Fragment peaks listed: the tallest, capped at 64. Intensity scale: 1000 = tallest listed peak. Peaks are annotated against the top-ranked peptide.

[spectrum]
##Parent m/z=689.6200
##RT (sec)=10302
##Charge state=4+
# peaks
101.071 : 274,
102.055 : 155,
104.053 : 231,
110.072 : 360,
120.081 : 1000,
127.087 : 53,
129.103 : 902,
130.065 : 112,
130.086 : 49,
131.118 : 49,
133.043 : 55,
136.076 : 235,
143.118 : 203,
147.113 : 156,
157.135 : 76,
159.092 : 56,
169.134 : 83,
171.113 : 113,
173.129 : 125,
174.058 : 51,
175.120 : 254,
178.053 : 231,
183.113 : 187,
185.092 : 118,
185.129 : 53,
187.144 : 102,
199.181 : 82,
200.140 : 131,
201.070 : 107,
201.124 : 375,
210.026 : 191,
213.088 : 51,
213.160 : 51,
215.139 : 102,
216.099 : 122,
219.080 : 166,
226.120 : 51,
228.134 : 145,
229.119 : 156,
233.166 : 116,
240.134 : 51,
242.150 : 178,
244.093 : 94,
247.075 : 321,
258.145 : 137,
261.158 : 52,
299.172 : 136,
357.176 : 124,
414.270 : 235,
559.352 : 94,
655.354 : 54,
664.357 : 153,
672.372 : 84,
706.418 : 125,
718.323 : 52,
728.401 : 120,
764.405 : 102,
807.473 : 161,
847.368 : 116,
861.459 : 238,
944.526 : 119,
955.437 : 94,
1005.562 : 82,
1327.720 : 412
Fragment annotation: 175.120 y1 +R, 559.352 y5, 706.418 y6 +F, 807.473 y7 +T, 944.526 y8 +H, 1327.720 y12, 664.357 y12^2, 728.401 y13^2 +K, 1005.562 y18^2, 247.075 b2 +MD, 655.354 y12-18^2, 955.437 b9-17, 861.459 b16-18^2, 219.080 a2, 240.134 int. ISG-18, 258.145 int. ISG, 299.172 int. GLQ, 357.176 int. QDI, 101.071 Q immonium, 104.053 M immonium, 110.072 H immonium, 120.081 F immonium
Putative IDs:
* MDISGLQVQDIVKPNTAHTFIITGR isolated at M+1 (prob. 85%)
Formula: C121H200N34O37S | Theoretical neutral mass: 2753.4534 Da | Backbone bonds with an ion: 9 of 24 | Protein's organism: Homo sapiens | Neutral mass: 2754.451 Da (M+1 peak)

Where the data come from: The sample was taken from Homo sapiens. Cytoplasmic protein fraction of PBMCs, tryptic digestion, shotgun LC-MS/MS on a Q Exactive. The sample: material: peripheral blood mononuclear cells; treatment: inflammatory stimulation; extract: cytoplasmic protein fraction; method: Q Exactive, shotgun LC-MS/MS. Peptides were produced with trypsin as the protease. The fragments were produced by HCD.